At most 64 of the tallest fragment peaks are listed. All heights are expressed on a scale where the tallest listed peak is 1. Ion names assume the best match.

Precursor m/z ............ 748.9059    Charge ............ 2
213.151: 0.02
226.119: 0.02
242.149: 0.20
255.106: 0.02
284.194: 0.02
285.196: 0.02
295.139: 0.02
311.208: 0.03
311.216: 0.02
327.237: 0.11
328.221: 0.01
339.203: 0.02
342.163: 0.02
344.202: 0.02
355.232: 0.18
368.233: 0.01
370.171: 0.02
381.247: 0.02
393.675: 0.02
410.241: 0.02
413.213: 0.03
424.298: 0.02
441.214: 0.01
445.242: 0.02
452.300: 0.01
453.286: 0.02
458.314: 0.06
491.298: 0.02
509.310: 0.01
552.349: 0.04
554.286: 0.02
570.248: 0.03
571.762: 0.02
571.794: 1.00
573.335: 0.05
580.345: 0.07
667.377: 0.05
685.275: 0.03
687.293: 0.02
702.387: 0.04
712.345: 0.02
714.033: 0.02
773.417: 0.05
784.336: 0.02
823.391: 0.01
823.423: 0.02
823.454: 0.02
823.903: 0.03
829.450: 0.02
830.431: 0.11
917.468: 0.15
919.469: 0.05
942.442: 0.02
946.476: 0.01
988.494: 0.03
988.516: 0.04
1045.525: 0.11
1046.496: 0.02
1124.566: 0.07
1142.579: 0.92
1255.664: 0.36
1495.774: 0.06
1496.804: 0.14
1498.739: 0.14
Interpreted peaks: 226.119 -> int(PGA), 242.149 -> b3, 284.194 -> int(GIL), 327.237 -> a4, 339.203 -> int(LPGA), 355.232 -> b4, 370.171 -> int(PGASG), 381.247 -> int(GILP), 458.314 -> y4, 491.298 -> b6-H2O, 509.310 -> b6, 552.349 -> a7, 571.794 -> y12²⁺, 573.335 -> y5, 580.345 -> b7, 667.377 -> b8, 702.387 -> y6, 773.417 -> y7, 830.431 -> y8, 917.468 -> y9, 988.516 -> y10, 1045.525 -> y11, 1124.566 -> y12-H2O, 1142.579 -> y12, 1255.664 -> y13, 1496.804 -> parent
Peptide: AGILPGASGAEDVLAR
Confidence: secure, 99%
Alternative assignments: none
Chemical formula: C64H109N19O22
Share of listed intensity explained: 81%
Backbone bonds with an ion: 10 of 15
Taxon: Caulobacter vibrioides
Neutral mass: 1495.797 Da
Termini: one end was not made by the enzyme

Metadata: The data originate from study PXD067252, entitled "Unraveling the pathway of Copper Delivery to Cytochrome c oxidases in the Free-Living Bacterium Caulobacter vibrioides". Source species: Caulobacter vibrioides NA1000. Protease for the digest: trypsin. Run on timsTOF Pro.